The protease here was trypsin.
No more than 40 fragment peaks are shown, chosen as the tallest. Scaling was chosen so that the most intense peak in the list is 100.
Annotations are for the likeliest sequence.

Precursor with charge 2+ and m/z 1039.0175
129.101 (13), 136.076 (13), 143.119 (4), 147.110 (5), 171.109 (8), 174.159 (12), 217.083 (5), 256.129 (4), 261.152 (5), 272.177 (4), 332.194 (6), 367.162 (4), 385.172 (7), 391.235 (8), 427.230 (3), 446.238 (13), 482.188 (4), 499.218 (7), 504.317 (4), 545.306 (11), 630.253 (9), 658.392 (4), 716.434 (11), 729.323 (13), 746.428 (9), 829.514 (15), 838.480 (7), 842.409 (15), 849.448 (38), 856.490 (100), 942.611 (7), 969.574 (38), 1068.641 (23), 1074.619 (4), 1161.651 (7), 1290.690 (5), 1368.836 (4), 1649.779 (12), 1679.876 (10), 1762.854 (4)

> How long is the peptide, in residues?
20 amino acid residues.

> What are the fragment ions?
y4 = 332.194, y5 = 446.238, y6 = 545.306, y7 = 658.392, y9 = 856.490, y10 = 969.574, y11 = 1068.641, y17^2 = 849.448, b2 = 217.083, y1-18 = 129.101, y9-18 = 838.480, y17-18 = 1679.876, int PGT = 256.129, int PGTE = 385.172, int PGTEN = 499.218, int PGTENM = 630.253, Imm-Y = 136.076

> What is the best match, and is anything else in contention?
TDYPGTENMVIPTIVNAGGK (very strong, 99%)

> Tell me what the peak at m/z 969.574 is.
The peak at m/z 969.574 belongs to y10, i.e. the last 10 residues (IPTIVNAGGK), charge 1+.

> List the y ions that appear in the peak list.
y4, y5, y6, y7, y9, y10, y11 and y17.